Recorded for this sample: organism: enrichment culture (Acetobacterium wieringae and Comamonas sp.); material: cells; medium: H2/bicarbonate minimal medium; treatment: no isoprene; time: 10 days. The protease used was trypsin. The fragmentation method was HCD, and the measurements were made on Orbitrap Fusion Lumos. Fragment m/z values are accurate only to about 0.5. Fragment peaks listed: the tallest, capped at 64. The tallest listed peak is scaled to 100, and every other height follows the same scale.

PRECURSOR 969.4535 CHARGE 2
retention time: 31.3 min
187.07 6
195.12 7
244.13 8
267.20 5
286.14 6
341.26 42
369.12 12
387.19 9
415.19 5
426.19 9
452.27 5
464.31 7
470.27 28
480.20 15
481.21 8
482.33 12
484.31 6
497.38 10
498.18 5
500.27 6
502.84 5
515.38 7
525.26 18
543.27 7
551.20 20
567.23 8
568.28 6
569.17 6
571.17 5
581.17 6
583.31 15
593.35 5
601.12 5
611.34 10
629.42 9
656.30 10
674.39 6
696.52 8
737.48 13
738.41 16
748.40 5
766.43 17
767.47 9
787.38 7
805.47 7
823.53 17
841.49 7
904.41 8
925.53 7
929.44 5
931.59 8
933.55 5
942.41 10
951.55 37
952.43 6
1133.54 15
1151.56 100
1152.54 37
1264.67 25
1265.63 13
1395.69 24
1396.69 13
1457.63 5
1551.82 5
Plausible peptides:
  EAGEGVMLPSTESVSTDTK: probable
Explained intensity: 47%
Precursor neutral mass: 1936.892 Da
Order not fixed by the main ion series: E1-E4, G5-V6, P9-S10, T11-E12, S13-V14, T16-K19
Labelled peaks: 1151.56 is y11, 1152.54 is y11 M+1, 1264.67 is y12, 1395.69 is y13, 551.20 is y5, 525.26 is b6-H2O, 1133.54 is y11-H2O, 1265.63 is y12 M+1, 737.48 is y7, 1396.69 is y13 M+1, 369.12 is b4-H2O, 656.30 is b7-H2O, 387.19 is b4, 426.19 is b5-H2O, 515.38 is a6, 787.38 is b8, 464.31 is y4, 543.27 is b6, 484.31 is y9++, 674.39 is b7, 1457.63 is b15-NH3, 1551.82 is y15